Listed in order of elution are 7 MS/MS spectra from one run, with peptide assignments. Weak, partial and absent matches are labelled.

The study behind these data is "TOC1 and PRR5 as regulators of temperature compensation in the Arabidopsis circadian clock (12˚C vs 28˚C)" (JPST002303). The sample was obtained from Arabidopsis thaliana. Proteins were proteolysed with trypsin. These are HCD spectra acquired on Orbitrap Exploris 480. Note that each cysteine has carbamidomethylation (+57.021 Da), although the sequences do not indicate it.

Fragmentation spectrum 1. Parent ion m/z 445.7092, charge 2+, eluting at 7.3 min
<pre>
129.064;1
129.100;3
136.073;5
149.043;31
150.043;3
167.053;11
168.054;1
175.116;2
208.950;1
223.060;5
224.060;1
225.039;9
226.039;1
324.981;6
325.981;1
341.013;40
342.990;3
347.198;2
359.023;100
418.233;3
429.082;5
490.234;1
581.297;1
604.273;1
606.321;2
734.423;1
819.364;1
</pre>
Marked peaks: b2 = 129.06, y1 = 175.12, y3 = 490.23, y4 = 604.27, y7 = 819.36
Likeliest peptide: AGGTNWER
P(correct): 0.90

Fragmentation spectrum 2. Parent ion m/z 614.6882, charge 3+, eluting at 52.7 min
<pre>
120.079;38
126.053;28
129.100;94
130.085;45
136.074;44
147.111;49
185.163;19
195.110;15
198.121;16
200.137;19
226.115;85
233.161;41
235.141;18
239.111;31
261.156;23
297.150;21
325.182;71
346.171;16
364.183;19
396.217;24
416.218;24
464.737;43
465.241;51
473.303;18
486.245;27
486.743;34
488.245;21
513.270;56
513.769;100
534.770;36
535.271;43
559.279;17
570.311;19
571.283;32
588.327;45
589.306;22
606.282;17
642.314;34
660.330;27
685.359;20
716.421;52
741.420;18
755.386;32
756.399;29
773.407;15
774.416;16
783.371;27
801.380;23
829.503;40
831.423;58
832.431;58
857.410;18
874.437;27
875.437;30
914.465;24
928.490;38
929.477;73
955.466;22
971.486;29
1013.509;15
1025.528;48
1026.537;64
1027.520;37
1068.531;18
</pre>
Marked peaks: imm. F = 120.08, y1-H2O = 129.10, y1-NH3 = 130.09, y1 = 147.11, a2 = 233.16, b2 = 261.16, y4 = 473.30, y5 = 588.33, y6 = 716.42, b7-H2O = 783.37, b7 = 801.38, y7 = 829.50, b8 = 914.47
Likeliest peptide: IFTHNSTIVIKDVNLK
P(correct): 0.99

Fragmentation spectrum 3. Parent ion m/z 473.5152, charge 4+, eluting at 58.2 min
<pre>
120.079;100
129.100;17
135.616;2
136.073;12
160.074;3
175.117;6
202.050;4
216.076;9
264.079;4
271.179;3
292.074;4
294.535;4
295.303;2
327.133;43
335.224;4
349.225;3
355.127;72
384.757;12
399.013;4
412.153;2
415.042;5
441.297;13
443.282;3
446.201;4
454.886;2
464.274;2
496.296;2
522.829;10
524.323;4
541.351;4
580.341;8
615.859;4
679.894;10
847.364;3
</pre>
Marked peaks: imm. Y = 136.07, y1 = 175.12, a2 = 264.08, y4^2 = 271.18, b2 = 292.07, y7^3 = 294.54, y5^2 = 335.22, y6^2 = 384.76, y7^2 = 441.30, y13^3 = 496.30, y8^2 = 522.83, y4-NH3 = 524.32, y4 = 541.35, y9^2 = 580.34, y10^2 = 615.86, y12^2 = 679.89, b8 = 847.36
Likeliest peptide: CMLKGAADYLVKPLRR
P(correct): 0.99

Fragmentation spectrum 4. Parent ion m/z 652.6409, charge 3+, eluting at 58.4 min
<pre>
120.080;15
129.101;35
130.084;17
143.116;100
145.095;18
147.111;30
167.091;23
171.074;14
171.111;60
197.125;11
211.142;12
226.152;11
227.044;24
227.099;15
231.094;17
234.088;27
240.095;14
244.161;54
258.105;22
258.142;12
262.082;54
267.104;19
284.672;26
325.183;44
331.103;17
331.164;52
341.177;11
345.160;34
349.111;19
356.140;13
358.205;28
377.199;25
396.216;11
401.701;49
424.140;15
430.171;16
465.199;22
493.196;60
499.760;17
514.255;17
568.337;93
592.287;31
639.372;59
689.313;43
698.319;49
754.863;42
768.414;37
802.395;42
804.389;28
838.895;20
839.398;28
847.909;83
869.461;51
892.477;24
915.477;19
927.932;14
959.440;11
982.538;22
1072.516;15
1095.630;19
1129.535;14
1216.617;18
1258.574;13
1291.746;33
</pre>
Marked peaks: y1-H2O = 129.10, y1-NH3 = 130.08, y1 = 147.11, y11-H2O^2 = 592.29, y13-H2O^2 = 689.31, b7 = 698.32, b17-H2O^2 = 838.90, b17-H2O^2 iso1 = 839.40, b17^2 = 847.91, y12 = 1258.57
Likeliest peptide: DPPPPGHGHHPPSQAANDK
P(correct): 0.55
Other possibilities: TCSFDM[Oxidation]KIHDVERSSK - 0.10

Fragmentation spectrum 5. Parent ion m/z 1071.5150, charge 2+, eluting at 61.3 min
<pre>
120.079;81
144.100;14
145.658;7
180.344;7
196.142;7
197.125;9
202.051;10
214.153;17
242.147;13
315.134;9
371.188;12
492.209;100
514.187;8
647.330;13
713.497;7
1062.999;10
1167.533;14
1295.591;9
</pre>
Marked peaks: imm. F = 120.08, a2 = 214.15, b2 = 242.15, b3 = 371.19, y5 = 647.33, precursor-NH3^2 = 1063.00, y9 = 1167.53, y10 = 1295.59
Likeliest peptide: QLEFTDIQEEYVKDEQK
P(correct): 0.90

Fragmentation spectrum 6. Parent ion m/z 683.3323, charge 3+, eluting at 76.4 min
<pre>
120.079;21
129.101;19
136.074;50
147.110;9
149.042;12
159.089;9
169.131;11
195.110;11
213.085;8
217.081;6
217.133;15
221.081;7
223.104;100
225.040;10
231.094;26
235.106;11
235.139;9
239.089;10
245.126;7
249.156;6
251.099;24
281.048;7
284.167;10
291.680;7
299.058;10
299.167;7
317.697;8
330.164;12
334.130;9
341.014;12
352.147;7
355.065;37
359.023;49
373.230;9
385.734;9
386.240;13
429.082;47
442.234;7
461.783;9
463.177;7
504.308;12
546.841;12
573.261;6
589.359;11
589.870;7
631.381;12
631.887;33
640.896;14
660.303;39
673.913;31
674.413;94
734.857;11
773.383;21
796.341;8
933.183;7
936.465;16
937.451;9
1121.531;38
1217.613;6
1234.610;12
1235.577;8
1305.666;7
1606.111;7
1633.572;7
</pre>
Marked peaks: y1-H2O = 129.10, imm. Y = 136.07, y1 = 147.11, a2 = 223.10, b2 = 251.10, y2 = 284.17, int LGQ = 299.17, int TEV = 330.16, b3-H2O = 334.13, b3 = 352.15, y4 = 442.23, b4-H2O = 463.18, y6 = 660.30, y13^2 = 734.86, y7 = 773.38, b7-H2O = 796.34, y8 = 936.47, y10 = 1121.53, y11 = 1234.61, y12 = 1305.67
Likeliest peptide: SYTEVYALGQYISMSAHK
P(correct): 0.99

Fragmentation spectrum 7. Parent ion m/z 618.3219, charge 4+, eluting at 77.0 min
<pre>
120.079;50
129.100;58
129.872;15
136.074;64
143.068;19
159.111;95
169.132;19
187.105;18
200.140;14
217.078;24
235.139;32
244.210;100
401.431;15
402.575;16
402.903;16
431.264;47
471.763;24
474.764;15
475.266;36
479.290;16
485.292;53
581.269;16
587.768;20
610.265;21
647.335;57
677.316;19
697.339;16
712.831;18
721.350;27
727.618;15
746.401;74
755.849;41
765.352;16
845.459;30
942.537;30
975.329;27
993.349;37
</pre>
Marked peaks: y1-H2O = 129.10, imm. Y = 136.07, a2 = 235.14, y3 = 431.26, y8^2 = 471.76, y5 = 647.34, b11-NH3^2 = 677.32, b12-NH3^2 = 712.83, y6 = 746.40, b13-H2O^2 = 755.85
Likeliest peptide: YVHRPLQTQCSASPVVTDQRK
P(correct): 0.90